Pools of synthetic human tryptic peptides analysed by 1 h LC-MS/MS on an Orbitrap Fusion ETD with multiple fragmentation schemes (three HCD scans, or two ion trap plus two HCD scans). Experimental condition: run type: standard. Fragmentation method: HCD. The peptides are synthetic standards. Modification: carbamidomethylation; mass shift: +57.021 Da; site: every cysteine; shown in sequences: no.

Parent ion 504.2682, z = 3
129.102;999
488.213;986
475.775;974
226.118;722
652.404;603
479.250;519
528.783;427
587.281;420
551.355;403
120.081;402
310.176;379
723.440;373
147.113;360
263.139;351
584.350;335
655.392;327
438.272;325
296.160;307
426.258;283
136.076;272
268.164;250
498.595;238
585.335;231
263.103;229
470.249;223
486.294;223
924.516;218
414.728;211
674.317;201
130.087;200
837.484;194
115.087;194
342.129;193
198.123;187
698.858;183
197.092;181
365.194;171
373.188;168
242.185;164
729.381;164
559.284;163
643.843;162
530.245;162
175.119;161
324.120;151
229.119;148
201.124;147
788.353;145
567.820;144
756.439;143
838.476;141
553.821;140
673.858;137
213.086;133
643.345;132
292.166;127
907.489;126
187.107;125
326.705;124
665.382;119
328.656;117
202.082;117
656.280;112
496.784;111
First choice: PQFDVSNATLKYK (confident)
Modifications: none; Elemental formula: C69H107N17O21; Error: +0.0 ppm; Intensity explained: 55%; Precursor neutral mass: 1509.783 Da
Ions assigned:
147.113	y(1)
310.176	y(2)
438.272	y(3)
551.355	y(4)
652.404	y(5)
326.705	y(5)^2
723.440	y(6)
837.484	y(7)
924.516	y(8)
643.345	y(11)^2
226.118	b(2)
373.188	b(3)
488.213	b(4)
587.281	b(5)
674.317	b(6)
788.353	b(7)
129.102	y(1)-18
130.087	y(1)-17
292.166	y(2)-18
907.489	y(8)-17
698.858	y(12)-17^2
198.123	a(2)
559.284	a(5)
498.595	p-17^3
187.107	internal VS
202.082	internal SN
242.185	internal LK
263.103	internal FD
120.081	immonium F
136.076	immonium Y
643.843	y(11)^2+i